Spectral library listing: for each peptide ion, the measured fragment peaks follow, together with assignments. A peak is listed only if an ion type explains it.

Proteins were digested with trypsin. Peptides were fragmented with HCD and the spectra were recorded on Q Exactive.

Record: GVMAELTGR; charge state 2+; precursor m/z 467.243
72.0807 30 immonium V
74.0599 7 immonium T
84.0443 6 immonium E-H2O
86.0962 100 immonium L/I
102.0549 5 immonium E
104.0526 64 immonium M
129.1021 71 a2+
157.0969 24 b2+
158.0912 5 y1-NH3+
173.0923 4 internal-AE-CO
175.0897 15 internal-MA-CO
175.1185 19 y1+
187.1439 25 internal-LT-CO
197.1287 6 internal-LT-H2O
201.0872 7 internal-AE
203.0841 10 internal-MA
215.1391 8 internal-LT
232.1401 5 y2+
288.1362 6 b3+
316.1634 4 y3-NH3+
332.1271 6 internal-MAE
333.1875 10 y3+
557.3044 4 y5-H2O+
575.3125 17 y5+
646.3517 19 y6+
777.3914 5 y7+
How sure: very strong, 99%

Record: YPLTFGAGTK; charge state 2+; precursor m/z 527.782
74.0600 6 immonium T
84.0807 11 immonium K-NH3
86.0963 100 immonium L/I
101.0708 5 internal-GA-CO
120.0807 25 immonium F
129.0661 5 internal-GA
129.1019 20 y1-H2O+
130.0864 8 y1-NH3+
136.0756 82 immonium Y
147.1125 12 y1+
183.1492 48 internal-PL-CO
211.1440 16 internal-PL
233.1282 23 a2+
248.1602 5 y2+
261.1217 15 b2+
305.1819 9 y3+
312.1901 5 internal-PLT
376.2188 4 y4+
433.2419 15 y5+
437.2474 5 y9-H2O++
446.2516 16 y9++
580.3096 15 y6+
681.3574 34 y7+
794.4368 19 y8+
How sure: very strong, 99%

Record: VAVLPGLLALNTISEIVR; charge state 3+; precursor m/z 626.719
143.1178 36 a2+
155.0816 50 internal-PG
171.1131 100 b2+
175.1190 64 y1+
185.1653 14 internal-VL-CO
213.1607 12 internal-VL
215.1374 10 internal-TI
216.0979 11 internal-NT
217.0823 19 internal-SE
257.1603 12 y2-NH3+
268.1651 62 internal-LPG
270.1814 77 b3+
381.2495 36 internal-AVLP
387.2721 23 y3+
452.2853 29 internal-PGLLA
480.3193 16 b5+
603.3463 96 y5+
650.4252 18 b7+
716.4294 37 y6+
817.4733 23 y7+
913.5074 19 y8-H2O+
931.5254 47 y8+
1027.5857 16 y9-NH3+
1044.6055 22 y9+
1098.6206 18 y10-NH3+
1115.6445 19 y10+
How sure: very strong, 99%

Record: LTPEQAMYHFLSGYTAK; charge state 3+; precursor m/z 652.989
136.0762 100 immonium Y
147.1137 31 y1+
187.1449 49 a2+
200.1401 8 y2-H2O+
201.1234 21 y2-NH3+
215.1396 26 b2+
218.1510 26 y2+
308.1241 8 internal-SGY
319.1970 15 y3+
331.1436 9 internal-QAM
355.1611 34 internal-PEQ
426.2007 12 internal-PEQA
448.1982 12 internal-YHF
512.2675 20 y9++
539.2864 10 y5+
557.2362 7 internal-PEQAM
626.3181 25 y6+
694.8411 8 y12++
739.3981 26 y7+
749.8578 9 y13-H2O++
750.3575 16 y13-NH3++
886.4659 27 y8+
1023.5265 16 y9+
How sure: very strong, 99%

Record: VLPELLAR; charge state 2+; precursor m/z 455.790
70.0651 100 immonium P
72.0807 76 immonium V
84.0443 4 immonium E-H2O
86.0963 100 immonium L/I
102.0551 4 immonium E
158.0919 4 y1-NH3+
175.1186 20 y1+
183.1490 7 internal-LP-CO
185.1647 50 a2+
199.1074 27 internal-PE-CO
199.1797 4 internal-LL-CO
211.1433 11 internal-LP
213.1592 9 b2+
227.1023 29 internal-PE
227.1748 4 internal-LL
229.1314 3 y2-NH3+
246.1552 7 y2+
340.1860 8 internal-LPE
340.7081 3 y6-H2O++
349.7122 23 y6++
359.2385 9 y3+
472.3243 35 y4+
601.3651 17 y5+
698.4182 18 y6+
How sure: very strong, 99%